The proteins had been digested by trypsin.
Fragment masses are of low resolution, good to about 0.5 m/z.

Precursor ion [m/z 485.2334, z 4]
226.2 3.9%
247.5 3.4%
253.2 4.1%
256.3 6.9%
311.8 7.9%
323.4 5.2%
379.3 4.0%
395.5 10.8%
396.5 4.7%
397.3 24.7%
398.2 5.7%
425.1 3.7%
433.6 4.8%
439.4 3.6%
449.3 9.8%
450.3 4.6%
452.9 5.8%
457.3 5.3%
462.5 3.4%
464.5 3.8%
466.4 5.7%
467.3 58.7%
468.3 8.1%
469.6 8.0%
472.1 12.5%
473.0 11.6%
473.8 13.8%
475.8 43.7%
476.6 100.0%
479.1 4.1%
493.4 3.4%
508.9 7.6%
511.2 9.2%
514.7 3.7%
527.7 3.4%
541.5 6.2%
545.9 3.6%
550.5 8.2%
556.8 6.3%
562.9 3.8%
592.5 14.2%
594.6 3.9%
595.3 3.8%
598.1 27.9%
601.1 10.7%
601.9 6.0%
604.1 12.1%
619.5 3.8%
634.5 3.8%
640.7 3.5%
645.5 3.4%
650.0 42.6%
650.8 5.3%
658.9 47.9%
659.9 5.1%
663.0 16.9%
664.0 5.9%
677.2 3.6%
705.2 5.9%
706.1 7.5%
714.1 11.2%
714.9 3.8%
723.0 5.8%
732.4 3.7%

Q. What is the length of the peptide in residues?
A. 17 residues.

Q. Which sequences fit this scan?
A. {"HDSGPQDTDHPKPEIHK": 0.99}

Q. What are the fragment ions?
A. 253.2 [b2]; 397.3 [y3 or b4]; 598.1 [b16³⁺]; 601.1 [y16³⁺ or y10²⁺]; 604.1 [b6-H2O]; 658.9 [y11²⁺]

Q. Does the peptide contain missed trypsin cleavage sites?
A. Zero missed sites.

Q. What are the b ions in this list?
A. b2 and b16.